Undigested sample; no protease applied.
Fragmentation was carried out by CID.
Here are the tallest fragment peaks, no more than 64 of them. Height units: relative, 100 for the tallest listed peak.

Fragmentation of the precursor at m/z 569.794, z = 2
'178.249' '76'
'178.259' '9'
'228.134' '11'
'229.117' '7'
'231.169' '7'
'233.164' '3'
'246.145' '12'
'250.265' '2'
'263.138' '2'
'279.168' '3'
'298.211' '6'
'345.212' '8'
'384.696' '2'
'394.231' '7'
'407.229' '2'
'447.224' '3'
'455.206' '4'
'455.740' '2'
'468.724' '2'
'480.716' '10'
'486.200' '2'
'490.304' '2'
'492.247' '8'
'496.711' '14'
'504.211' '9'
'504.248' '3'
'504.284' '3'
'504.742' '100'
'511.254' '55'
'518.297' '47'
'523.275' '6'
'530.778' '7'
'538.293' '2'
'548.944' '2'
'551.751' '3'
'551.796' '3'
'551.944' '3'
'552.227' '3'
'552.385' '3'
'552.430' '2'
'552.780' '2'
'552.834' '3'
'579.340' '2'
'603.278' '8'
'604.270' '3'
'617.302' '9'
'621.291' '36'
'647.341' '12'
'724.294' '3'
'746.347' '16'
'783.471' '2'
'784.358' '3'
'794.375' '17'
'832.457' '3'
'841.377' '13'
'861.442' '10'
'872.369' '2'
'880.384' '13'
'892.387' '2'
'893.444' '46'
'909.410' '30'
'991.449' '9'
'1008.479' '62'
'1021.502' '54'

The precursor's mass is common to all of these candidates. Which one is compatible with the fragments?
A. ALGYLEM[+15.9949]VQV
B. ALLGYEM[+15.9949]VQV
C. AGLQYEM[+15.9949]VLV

B. The b and y ion matches total 9 for A, 12 for B and 2 for C.

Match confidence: 99%
What each peak is:
228.134	y2-H2O
229.117	y2-NH3
246.145	y2
298.211	b3
345.212	y3
490.304	a5
492.247	y4
504.211	internal EM[+15.9949]VQ
518.297	b5
603.278	y5-H2O
604.270	y5-NH3
621.291	y5
647.341	b6
784.358	y6
794.375	b7
841.377	y7
893.444	b8
1021.502	b9
Likely co-fragmented peptide: FLNNQEYVL [z=2] - y2 231.169, y3 394.231, y4 523.275, b5 617.302, b6 746.347, b7 909.410, b8 1008.479